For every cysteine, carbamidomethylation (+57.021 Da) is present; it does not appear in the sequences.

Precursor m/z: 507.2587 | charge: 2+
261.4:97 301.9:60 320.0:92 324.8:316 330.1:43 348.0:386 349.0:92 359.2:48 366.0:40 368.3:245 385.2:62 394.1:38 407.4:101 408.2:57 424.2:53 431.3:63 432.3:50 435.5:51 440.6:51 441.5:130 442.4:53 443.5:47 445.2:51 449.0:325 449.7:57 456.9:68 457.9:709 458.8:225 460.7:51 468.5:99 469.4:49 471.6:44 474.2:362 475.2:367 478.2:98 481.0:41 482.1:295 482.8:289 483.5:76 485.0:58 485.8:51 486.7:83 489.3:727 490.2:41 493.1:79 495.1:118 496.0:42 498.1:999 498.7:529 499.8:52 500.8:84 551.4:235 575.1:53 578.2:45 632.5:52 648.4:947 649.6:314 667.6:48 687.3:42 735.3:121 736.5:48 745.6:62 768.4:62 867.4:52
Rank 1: [+27.9949]-YSSPPAHVK [85%]
Chemical formula: C46H68N12O14 | Bond coverage: 5 of 8 | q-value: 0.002 | Source protein: Titin (Ttn, A2ASS6) | Protein positions: 33931-33939 | Organism: Mus musculus | Measured neutral mass: 1012.503 Da
Peak labels:
551.4  y5
648.4  y6
324.8  y6^2
735.3  y7
368.3  y7^2
768.4  b7
867.4  b8
348.0  b3-H2O
445.2  b4-H2O
498.1  precursor-H2O^2
649.6  y6 isotope
736.5  y7 isotope

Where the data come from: Derived from Mus musculus. The study asks how aging changes the heart proteome and phosphoproteome in mice, and whether the mitochondria-targeted peptide elamipretide (SS-31) reverses these changes. Hearts from young mice, old mice, and old mice treated with elamipretide for 8 weeks were analysed by label-free shotgun proteomics. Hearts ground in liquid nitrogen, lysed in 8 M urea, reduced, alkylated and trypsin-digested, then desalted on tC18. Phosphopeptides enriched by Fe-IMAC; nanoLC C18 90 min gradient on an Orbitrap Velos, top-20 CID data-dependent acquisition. Conditions of this sample: material: heart; extract: phosphopeptide enrichment (Fe-IMAC); method: LTQ Orbitrap Velos, CID ion trap MS/MS. The proteins had been digested by trypsin. Ion dissociation was performed by CID. The fragment scans are low resolution (about ±0.5 m/z).